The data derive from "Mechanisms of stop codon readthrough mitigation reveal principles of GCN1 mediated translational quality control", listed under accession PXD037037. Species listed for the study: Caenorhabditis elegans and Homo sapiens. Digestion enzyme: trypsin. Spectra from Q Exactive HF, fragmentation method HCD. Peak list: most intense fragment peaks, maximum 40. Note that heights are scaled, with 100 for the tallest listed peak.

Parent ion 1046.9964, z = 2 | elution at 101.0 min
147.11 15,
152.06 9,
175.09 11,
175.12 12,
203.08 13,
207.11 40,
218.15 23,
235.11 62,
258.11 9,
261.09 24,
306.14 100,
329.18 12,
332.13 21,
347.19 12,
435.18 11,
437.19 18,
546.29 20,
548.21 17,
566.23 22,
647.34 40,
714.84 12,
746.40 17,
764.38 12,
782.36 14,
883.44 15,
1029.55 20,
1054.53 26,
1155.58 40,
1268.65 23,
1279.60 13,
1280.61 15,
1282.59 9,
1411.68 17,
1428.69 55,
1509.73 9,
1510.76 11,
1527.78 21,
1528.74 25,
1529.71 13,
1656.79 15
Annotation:
- y1, 147.11
- y2, 218.15
- y3, 347.19
- y5, 546.29
- y6, 647.34
- y7, 746.40
- y10, 1054.53
- y11, 1155.58
- y12, 1268.65
- y13, 1428.69
- y13++, 714.84
- y14, 1527.78
- y14++, 764.38
- y15, 1656.79
- b2, 235.11
- b3, 306.14
- b4, 437.19
- b5, 566.23
- y3-H2O, 329.18
- y13-NH3, 1411.68
- y14-H2O, 1509.73
- y14-NH3, 1510.76
- b5-H2O, 548.21
- b14-H2O, 1529.71
- a2, 207.11
- internal AM-CO, 175.09
- internal AM, 203.08
- internal QE, 258.11
- internal ME, 261.09
- internal AME, 332.13
Matches:
1. SFAMEVC(+57.02)LTGNHVTAQEAK, 99%
Modified residues: carbamidomethylation on C7
Precursor mass error: +3.1 ppm
Matched intensity: 84%
Observed mass: 2091.978 Da
Order taken from the database: S1-F2, G10-H12, A15-Q16